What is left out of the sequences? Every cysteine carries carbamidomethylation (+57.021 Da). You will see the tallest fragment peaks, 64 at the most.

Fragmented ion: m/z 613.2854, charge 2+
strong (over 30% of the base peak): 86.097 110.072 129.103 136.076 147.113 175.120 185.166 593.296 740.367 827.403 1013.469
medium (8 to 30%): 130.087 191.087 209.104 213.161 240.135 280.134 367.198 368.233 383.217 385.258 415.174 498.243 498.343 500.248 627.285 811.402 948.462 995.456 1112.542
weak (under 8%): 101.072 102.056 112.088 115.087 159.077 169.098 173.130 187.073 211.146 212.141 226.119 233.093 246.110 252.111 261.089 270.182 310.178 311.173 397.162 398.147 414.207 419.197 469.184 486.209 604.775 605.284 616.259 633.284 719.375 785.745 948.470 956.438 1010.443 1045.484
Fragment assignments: imm H = 110.072, y5 = 593.296, imm Y = 136.076, y6 = 740.367, y1-H2O = 129.103, y1 = 147.113, y8 = 948.462, y7 = 811.402, y1-NH3 = 130.087, b3 = 415.174, y3 = 367.198, precursor-NH3 2+ = 604.775, b3-H2O = 397.162, b3-NH3 = 398.147, b5 = 633.284, b4 = 486.209, b4-NH3 = 469.184, y9-NH3 = 1045.484, a5 = 605.284, imm E = 102.056, y2 = 310.178, b5-NH3 = 616.259, b2-NH3 = 261.089
Possible sequences: {"YNHAFPEGYK": "almost certain, 99%"}
Formula: C58H76N14O16; Explained intensity: 41%; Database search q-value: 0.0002; Protein: NAD-specific glutamate dehydrogenase (gdhB2, A0ABY3Z564); Protein positions: 563-572; Protein's organism: Streptomyces rimosus; Precursor neutral mass: 1224.556 Da

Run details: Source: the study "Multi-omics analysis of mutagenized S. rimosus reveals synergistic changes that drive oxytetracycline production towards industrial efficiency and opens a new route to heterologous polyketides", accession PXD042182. Organism(s): Streptomyces rimosus subsp. rimosus. Recorded for this sample: material: cells. Proteins were cut into peptides with trypsin. MS instrument: Q Exactive HF. The software merged each recognised isotope cluster into one peak at charge 1.